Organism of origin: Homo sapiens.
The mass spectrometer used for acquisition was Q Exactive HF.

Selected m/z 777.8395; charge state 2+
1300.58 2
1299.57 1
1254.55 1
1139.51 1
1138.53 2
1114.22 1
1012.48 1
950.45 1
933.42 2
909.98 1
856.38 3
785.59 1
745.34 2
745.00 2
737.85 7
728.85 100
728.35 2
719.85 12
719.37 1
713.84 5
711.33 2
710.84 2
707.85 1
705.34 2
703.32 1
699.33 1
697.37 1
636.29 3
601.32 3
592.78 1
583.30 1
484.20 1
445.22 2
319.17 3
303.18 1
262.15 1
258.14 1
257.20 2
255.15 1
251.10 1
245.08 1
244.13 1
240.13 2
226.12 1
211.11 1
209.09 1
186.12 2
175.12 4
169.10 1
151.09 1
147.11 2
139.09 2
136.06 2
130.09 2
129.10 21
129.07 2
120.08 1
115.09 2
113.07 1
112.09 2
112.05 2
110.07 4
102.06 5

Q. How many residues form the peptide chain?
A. Length: 14 residues.

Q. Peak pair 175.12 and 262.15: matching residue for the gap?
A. Gap 87.03: serine (S), residue mass 87.03.

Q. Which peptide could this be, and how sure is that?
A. GKSSFFSDRGS[Phospho]GSR, 98%

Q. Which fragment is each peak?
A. 112.09 imm. R-NH3 | 120.08 imm. F | 169.10 b2-NH3 | 175.12 y1 | 186.12 b2 | 255.15 b3-H2O | 262.15 y2 | 319.17 y3 | 445.22 y5-H3PO4 | 592.78 y11-H3PO4^2+ | 601.32 y6-H3PO4 | 728.85 precursor-H3PO4^2+ | 856.38 b8 | 950.45 y9-H3PO4 | 1012.48 b9 | 1138.53 b11-H3PO4

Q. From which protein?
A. ATP-dependent RNA helicase DDX3X (DDX3X, O00571), residues 80 to 93.

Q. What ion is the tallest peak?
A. m/z: 728.85 | Ion: precursor-H3PO4^2+ | Description: the whole peptide after loss of phosphoric acid

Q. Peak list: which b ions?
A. b2, b8 and b9.